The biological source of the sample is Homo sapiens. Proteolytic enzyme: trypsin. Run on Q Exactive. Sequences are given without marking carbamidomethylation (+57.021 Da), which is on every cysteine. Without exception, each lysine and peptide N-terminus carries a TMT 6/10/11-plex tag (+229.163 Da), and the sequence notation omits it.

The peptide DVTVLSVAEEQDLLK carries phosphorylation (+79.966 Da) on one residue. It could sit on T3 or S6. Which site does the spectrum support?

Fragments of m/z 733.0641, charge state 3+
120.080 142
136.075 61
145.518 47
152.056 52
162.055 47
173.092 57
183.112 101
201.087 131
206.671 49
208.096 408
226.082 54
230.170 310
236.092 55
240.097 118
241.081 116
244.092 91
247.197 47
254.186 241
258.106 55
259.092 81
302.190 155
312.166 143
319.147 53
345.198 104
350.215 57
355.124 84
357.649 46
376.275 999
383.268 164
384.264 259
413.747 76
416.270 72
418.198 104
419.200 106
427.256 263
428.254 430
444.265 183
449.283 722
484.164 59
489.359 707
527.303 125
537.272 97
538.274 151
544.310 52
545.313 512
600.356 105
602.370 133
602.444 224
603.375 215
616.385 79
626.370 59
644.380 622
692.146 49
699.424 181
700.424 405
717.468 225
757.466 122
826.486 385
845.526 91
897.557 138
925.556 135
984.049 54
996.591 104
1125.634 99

Fits S6, not T3: b3 at 545.313, b4 at 644.380 and b5 at 757.466. Assigned site S6: DVTVLS(+79.97)VAEEQDLLK.

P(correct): 0.99
Ions assigned: 173.092 int. AE-CO, 201.087 int. AE, 230.170 whole tag, 240.097 int. EQ-H2O, 241.081 int. EE-H2O, 244.092 int. QD, 258.106 int. EQ, 259.092 int. EE, 345.198 b1, 376.275 y1, 416.270 a2, 444.265 b2, 489.359 y2, 527.303 b3-H2O, 545.313 b3, 602.444 y3, 616.385 a4, 626.370 b4-H2O, 644.380 b4, 717.468 y4, 757.466 b5, 826.486 b6-H3PO4, 845.526 y5, 925.556 b7-H3PO4, 996.591 b8-H3PO4, 1125.634 b9-H3PO4